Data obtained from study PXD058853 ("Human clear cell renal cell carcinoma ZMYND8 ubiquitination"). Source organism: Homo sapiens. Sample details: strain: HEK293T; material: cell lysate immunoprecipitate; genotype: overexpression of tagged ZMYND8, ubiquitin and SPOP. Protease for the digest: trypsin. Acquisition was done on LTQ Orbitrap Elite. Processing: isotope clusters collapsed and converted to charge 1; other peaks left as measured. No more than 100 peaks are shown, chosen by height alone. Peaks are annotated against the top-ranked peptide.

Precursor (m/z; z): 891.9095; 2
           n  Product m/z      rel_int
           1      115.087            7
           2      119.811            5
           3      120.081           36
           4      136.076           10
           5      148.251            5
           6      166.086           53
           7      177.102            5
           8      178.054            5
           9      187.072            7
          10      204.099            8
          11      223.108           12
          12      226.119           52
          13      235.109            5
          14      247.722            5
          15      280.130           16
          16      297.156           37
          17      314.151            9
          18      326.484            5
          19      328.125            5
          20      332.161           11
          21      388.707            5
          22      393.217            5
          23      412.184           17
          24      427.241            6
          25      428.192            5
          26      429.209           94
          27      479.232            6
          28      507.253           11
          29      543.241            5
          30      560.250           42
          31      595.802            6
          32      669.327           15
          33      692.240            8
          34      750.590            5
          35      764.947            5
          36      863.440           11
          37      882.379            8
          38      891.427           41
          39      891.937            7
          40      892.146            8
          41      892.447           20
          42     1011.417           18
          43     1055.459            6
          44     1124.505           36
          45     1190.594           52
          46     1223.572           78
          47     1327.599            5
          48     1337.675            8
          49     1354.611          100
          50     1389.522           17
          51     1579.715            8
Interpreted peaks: y(2) at 204.099, y(3) at 332.161, y(4) at 429.209, y(5) at 560.250, b(8) at 882.379, b(9) at 1011.417, b(10) at 1124.505, b(11) at 1223.572, b(12) at 1354.611, b(14) at 1579.715, y(2)-NH3 at 187.072, y(4)-NH3 at 412.184, int PQ at 226.119, int PQA at 297.156, imm. Y at 136.076
Proposed peptides: {"[Gln->pyro-Glu]-QEGQVGHYELVMPQAN": 0.90}
Modified residues: cyclisation to pyroglutamate on the N-terminus
Formula: C77H115N21O26S
Calculated monoisotopic mass: 1781.8043 Da
Mass error: +0.1 ppm
Matched intensity: 55%
Protein: NF-kappa-B-repressing factor (NKRF, O15226)
Location: 675-690
Species: Homo sapiens
Residues the ladder does not order: Q1-Y8, A15-N16